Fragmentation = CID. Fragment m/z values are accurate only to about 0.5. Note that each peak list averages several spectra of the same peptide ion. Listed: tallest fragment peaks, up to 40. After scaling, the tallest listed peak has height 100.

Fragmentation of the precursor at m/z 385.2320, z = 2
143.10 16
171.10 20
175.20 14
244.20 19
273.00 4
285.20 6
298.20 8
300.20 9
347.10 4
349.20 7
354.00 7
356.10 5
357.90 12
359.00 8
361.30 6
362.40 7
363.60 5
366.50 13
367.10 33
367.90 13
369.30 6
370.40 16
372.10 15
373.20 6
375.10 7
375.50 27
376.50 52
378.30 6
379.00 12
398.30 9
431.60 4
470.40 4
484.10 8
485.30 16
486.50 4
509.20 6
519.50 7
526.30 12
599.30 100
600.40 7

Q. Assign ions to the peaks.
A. 244.20 y2 +PK, 372.10 y3 +Q, 485.30 y4 +L, 599.30 y5 +N, 300.20 y5++, 171.10 b2 +GL, 285.20 b3 +N, 398.30 b4 +L, 526.30 b5 +Q, 509.20 b5-NH3, 143.10 a2, 376.50 prec-H2O++, 600.40 y5 M+1

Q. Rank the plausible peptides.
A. GLNLQPK (fairly high, 95%)

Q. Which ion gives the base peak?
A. The ion observed at m/z 599.30 is y5. It represents the last 5 residues (NLQPK), charge 1+.

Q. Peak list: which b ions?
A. b2, b3, b4 and b5.

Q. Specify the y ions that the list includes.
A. y2, y3, y4 and y5.

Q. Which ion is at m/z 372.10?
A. The signal at m/z 372.10 is annotated y3: the last 3 residues (QPK), charge 1+.